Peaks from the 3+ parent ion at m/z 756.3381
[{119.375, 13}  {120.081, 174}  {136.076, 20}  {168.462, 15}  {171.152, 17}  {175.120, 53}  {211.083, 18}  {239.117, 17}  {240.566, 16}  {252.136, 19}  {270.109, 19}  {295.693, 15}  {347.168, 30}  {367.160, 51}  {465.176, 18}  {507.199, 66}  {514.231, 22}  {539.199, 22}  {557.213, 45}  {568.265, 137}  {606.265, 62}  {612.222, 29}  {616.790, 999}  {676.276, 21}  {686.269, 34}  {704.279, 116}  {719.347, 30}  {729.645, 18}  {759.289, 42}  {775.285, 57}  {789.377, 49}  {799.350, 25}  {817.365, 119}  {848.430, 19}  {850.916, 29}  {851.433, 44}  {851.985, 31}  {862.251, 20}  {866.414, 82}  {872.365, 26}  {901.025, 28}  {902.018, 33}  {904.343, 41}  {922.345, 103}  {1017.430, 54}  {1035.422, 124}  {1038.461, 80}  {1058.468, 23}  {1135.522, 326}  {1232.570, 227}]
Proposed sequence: W[+31.9898]HTC[+57.0215]SAFLPPGDFLVC[+57.0215]GDR
Confidence: fairly confident
Mods: dioxidation on W1, carbamidomethylation on C4 and carbamidomethylation on C16
Molecular formula: C100H143N27O30S2
Calculated monoisotopic mass: 2265.9936 Da
Precursor mass error: -0.5 ppm
Bond coverage: 11 of 18
Organism: Homo sapiens
Observed mass: 2265.992 Da
Annotation: imm F at 120.081, y(1) at 175.120, internal PPG at 252.136, internal PGD at 270.109, y(3) at 347.168, internal PPGD at 367.160, y(4) at 507.199, internal PPGDF at 514.231, y(10) 2+ at 568.265, y(5) at 606.265, y(11) 2+ at 616.790, y(6) at 719.347, b(6) at 775.285, y(7) at 866.414, b(7)-H2O at 904.343, b(7) at 922.345, b(8)-H2O at 1017.430, b(8) at 1035.422, y(9) at 1038.461, y(10) at 1135.522, y(11) at 1232.570

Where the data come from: The sample is from Homo sapiens. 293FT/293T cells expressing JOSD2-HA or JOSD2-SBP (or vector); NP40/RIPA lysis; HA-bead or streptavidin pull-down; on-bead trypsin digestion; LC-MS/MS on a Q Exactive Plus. Conditions of this sample: material: cell lysate affinity pull-down. Protease: trypsin. For these measurements the instrument was Q Exactive Plus and fragmentation was done by HCD.